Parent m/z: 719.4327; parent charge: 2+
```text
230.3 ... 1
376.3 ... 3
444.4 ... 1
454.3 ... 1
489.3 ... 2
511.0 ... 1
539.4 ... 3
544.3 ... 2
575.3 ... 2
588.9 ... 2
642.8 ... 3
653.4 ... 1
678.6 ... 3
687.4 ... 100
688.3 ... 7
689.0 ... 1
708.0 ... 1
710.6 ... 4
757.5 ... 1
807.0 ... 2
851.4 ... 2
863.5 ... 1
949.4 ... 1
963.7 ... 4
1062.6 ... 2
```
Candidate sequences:
1. (tmt)-TLMM(ox)NLLK(tmt): 0.90
Modified residues: a TMT 6/10/11-plex tag on the N-terminus, oxidation on M4 and a TMT 6/10/11-plex tag on K8 | Formula: C58[13C]8H118N12[15N]2O16S2 | Calculated mass: 1436.8501 Da | Precursor mass error: +0.5 ppm | Matched intensity: 9% | Cleavages seen: 4 of 7 | Source protein: Acetyl-CoA synthetase (PAPYR_1269, A0ABQ8UX06) | Residues: 161-168 | Observed mass: 1436.851 Da | Order taken from the database: T1-L2, M4-L6
Peak assignments: 376.3: y1 | 444.4: b2 | 489.3: y2 | 575.3: b3 | 710.6: prec-H2O^2 | 1062.6: b7

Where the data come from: The sample derives from Paratrimastix pyriformis. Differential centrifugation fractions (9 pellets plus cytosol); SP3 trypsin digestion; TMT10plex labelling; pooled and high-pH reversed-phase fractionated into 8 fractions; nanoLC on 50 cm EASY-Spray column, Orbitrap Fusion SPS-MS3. Experimental condition: material: cells; tmt channels: differential centrifugation subcellular fractions (LOPIT). Protein digestion was performed with trypsin. Fragmentation by CID; spectra measured on Orbitrap Fusion. Fragment masses are of low resolution, good to about 0.5 m/z.